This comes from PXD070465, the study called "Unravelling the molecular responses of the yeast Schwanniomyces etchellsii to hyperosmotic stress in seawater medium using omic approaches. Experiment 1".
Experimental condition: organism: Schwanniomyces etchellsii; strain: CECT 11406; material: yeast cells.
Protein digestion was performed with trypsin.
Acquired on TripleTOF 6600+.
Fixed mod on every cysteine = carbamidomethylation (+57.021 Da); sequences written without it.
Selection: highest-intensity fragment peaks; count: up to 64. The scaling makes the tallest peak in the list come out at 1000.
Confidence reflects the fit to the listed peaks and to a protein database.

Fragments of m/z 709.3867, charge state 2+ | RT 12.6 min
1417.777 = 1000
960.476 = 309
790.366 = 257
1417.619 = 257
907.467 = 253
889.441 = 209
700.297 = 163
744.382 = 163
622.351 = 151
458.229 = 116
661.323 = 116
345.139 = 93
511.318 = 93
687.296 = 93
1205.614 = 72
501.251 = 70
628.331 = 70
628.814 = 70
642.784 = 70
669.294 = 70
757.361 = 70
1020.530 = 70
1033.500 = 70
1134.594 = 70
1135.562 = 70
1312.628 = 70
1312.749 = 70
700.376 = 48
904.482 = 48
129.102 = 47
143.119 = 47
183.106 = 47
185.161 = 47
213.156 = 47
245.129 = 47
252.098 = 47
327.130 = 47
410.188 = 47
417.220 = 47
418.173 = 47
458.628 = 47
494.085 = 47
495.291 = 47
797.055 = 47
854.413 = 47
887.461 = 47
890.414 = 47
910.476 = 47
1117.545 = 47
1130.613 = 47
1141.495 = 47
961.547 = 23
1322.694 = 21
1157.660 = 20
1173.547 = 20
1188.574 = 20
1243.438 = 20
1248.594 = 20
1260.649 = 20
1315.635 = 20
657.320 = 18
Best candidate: LVANLYPQEKDK
Certainty: 90%
Next best: none found
Formula: C64H104N16O20; Calculated mass: 1416.7613 Da; Precursor error: -1.7 ppm; Share of listed intensity explained: 22%; Bond coverage: 5 of 11
Fragment annotation: 744.38 y6, 907.47 y7, 1020.53 y8, 1134.59 y9, 1205.61 y10, 213.16 b2, 511.32 b5, 129.10 y1-H2O, 889.44 y7-H2O, 890.41 y7-NH3, 1117.55 y9-NH3, 1188.57 y10-NH3, 185.16 a2, 700.38 precursor-H2O^2